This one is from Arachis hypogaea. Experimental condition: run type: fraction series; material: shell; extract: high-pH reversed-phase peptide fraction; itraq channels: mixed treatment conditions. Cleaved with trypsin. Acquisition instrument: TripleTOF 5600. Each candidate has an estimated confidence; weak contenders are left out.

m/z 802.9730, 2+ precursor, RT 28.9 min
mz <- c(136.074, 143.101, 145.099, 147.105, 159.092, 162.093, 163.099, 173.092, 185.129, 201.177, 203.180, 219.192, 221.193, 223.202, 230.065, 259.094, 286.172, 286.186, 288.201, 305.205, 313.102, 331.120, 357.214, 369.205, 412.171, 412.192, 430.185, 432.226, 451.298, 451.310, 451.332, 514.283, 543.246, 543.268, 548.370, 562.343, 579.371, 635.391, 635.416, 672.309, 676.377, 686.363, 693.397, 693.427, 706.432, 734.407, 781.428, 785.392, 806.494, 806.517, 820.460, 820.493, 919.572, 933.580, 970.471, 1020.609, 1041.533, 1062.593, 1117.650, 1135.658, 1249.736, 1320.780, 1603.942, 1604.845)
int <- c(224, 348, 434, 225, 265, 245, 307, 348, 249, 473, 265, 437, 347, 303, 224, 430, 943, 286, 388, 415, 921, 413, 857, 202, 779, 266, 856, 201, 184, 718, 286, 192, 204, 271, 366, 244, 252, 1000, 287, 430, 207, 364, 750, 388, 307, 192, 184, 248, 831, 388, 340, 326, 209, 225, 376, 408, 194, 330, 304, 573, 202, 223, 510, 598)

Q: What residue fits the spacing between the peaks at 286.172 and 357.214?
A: gap=71.042; residue=alanine (A); residue mass=71.037

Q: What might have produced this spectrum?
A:
1. TAIAIDTILNQK(+304.21) (confidence 0.99)

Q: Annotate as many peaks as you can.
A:
b3: 286.172
b4: 357.214
y4: 806.494
y1: 451.310
y7: 1135.658
a2: 145.099
y6: 1020.609
y3: 693.427
b7: 686.363
b2: 173.092
y7-H2O: 1117.650
y2: 579.371
y2-NH3: 562.343
y5: 919.572
y3-NH3: 676.377
b8-H2O: 781.428

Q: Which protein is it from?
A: ATP synthase subunit alpha (atp1, A0A8F2YUP9), residues 178 to 189; it is shared, with other genes numbering 1.